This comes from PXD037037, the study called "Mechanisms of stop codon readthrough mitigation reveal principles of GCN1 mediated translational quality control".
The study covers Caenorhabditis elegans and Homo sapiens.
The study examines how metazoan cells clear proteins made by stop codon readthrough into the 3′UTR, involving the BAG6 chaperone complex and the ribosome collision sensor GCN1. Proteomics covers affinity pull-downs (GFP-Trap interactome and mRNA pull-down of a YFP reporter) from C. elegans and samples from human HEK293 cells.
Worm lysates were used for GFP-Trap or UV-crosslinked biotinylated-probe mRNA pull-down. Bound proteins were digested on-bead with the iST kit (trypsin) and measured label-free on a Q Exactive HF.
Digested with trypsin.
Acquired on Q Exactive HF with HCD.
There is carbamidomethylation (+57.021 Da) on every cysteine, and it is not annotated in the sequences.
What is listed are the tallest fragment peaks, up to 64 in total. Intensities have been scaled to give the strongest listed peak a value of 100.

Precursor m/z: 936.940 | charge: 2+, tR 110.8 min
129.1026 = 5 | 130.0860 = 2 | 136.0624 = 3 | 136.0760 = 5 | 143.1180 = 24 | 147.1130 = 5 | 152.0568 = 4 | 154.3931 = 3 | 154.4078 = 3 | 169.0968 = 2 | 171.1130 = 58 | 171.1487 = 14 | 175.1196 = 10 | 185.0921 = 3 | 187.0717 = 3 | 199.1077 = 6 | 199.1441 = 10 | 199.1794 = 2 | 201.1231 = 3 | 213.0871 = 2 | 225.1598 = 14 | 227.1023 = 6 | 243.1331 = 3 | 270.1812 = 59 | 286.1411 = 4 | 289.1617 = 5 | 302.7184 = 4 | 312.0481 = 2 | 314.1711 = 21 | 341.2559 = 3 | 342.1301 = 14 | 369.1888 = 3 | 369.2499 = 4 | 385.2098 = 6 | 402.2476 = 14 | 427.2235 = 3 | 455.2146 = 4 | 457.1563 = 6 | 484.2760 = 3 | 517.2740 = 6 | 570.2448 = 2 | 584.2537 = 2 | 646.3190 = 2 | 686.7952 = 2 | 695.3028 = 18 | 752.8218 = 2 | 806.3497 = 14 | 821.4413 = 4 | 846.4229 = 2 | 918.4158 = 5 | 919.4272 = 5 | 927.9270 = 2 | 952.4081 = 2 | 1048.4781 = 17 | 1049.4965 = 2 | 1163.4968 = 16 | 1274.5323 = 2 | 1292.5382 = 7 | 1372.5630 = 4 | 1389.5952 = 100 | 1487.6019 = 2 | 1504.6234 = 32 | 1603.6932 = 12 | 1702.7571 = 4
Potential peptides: {"AVVVDPEDIECEDLNR": "98%"}
Modified residues: only the fixed ones | Elemental formula: C77H125N21O31S | From protein: NADPH--cytochrome P450 reductase (emb-8, Q09590) | Precursor neutral mass: 1871.865 Da
Peak assignments: a2 = 143.1180 | b2 = 171.1130 | VV-28 internal = 171.1487 | y1 = 175.1196 | DP-28 internal = 185.0921 | PE-28 internal = 199.1077 | VV internal = 199.1441 | DP internal = 213.0871 | PE internal = 227.1023 | IE internal = 243.1331 | b3 = 270.1812 | y2 = 289.1617 | VVD internal = 314.1711 | a4 = 341.2559 | DPE internal = 342.1301 | b4 = 369.2499 | y3 = 402.2476 | PEDI internal = 455.2146 | DPED internal = 457.1563 | b5 = 484.2760 | y4 = 517.2740 | PEDIE internal = 584.2537 | y5 = 646.3190 | y11-17^2 = 686.7952 | y11^2 = 695.3028 | y12^2 = 752.8218 | y6 = 806.3497 | precursor-18^2 = 927.9270 | y8 = 1048.4781 | y9 = 1163.4968 | y10-18 = 1274.5323 | y10 = 1292.5382 | y11-17 = 1372.5630 | y11 = 1389.5952 | y12-17 = 1487.6019 | y12 = 1504.6234 | y13 = 1603.6932 | y14 = 1702.7571